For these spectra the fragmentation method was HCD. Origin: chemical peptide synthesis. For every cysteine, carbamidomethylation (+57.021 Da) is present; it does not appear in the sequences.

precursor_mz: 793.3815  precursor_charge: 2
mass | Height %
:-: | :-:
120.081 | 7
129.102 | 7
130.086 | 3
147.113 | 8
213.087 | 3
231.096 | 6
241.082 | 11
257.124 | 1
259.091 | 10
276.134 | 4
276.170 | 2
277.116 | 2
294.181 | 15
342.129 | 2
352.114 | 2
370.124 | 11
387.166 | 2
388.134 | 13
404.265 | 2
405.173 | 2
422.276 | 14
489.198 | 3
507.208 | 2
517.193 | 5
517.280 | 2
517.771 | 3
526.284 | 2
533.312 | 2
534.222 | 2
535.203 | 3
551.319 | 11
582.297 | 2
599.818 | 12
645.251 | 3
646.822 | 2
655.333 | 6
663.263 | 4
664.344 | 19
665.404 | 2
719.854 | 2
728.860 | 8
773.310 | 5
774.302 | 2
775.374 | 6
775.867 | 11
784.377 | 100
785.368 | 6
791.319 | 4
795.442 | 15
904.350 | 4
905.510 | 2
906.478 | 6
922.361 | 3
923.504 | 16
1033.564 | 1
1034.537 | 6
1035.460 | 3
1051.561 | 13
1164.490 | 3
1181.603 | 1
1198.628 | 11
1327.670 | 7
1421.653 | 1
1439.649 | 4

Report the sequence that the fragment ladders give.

Precursor m/z 793.3815 at 2+ works out to 1584.748 Da neutral mass.

The y ions, taken from the C-terminus, build up from water plus a proton (19.018):
y1 147.113: +128.095 = K
y2 294.181: +147.068 = F
y3 422.276: +128.095 = K
y4 551.319: +129.043 = E
y6 795.442: +244.123 = perhaps F + P, or L/I + M (order unknown)
y7 923.504: +128.062 = Q
y8 1051.561: +128.057 = Q
y9 1198.628: +147.067 = F
y10 1327.670: +129.042 = E
Interval from the last y ion to the full peptide (MH+): 258.09 = tentatively E + E

The b-ion series, read from the N-terminus, with a start of 1.007 (one proton):
b2 259.091: +258.084 = tentatively E + E
b3 388.134: +129.043 = E
b4 535.203: +147.069 = F
b5 663.263: +128.060 = Q
b6 791.319: +128.056 = Q
b7 922.361: +131.042 = M
b9 1164.490: +242.129 = perhaps E + L/I, or K + N (order unknown)
b11 1439.649: +275.159 = perhaps F + K (order unknown)
Last b -> MH+ - H2O (whole peptide): 128.10 = K

Joining the ladders at b 922.361 and y 551.319: 113.08 = L/I

So far the sequence reads (258.084 Da)EFQQMLEKFK, with masses in place of the unread parts. L = Leu or Ile.

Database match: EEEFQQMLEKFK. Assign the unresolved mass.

The gap of 258.084 is EE, calculated 258.085.
Whole peptide: calculated 1584.749 Da, measured 1584.748.

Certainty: 99%
Annotation:
- immonium F, 120.081
- y1-18, 129.102
- y1-17, 130.086
- y1, 147.113
- a2, 231.096
- b2-18, 241.082
- QQ internal, 257.124
- b2, 259.091
- FQ internal, 276.134
- y2-18, 276.170
- EF internal, 277.116
- y2, 294.181
- b3-18, 370.124
- b3, 388.134
- y3-18, 404.265
- y3, 422.276
- a4, 507.208
- b4-18, 517.193
- y8-18^2+, 517.280
- y8-17^2+, 517.771
- y8^2+, 526.284
- y4-18, 533.312
- EEFQ internal, 534.222
- b4, 535.203
- y4, 551.319
- y9^2+, 599.818
- b5-18, 645.251
- y10-18^2+, 655.333
- b5, 663.263
- y10^2+, 664.344
- y11-18^2+, 719.854
- y11^2+, 728.860
- b6-18, 773.310
- parent-18^2+, 784.377
- b6, 791.319
- y6, 795.442
- b7-18, 904.350
- y7-17, 906.478
- b7, 922.361
- y7, 923.504
- y8-17, 1034.537
- y8, 1051.561
- b9, 1164.490
- y9-17, 1181.603
- y9, 1198.628
- y10, 1327.670
- b11-18, 1421.653
- b11, 1439.649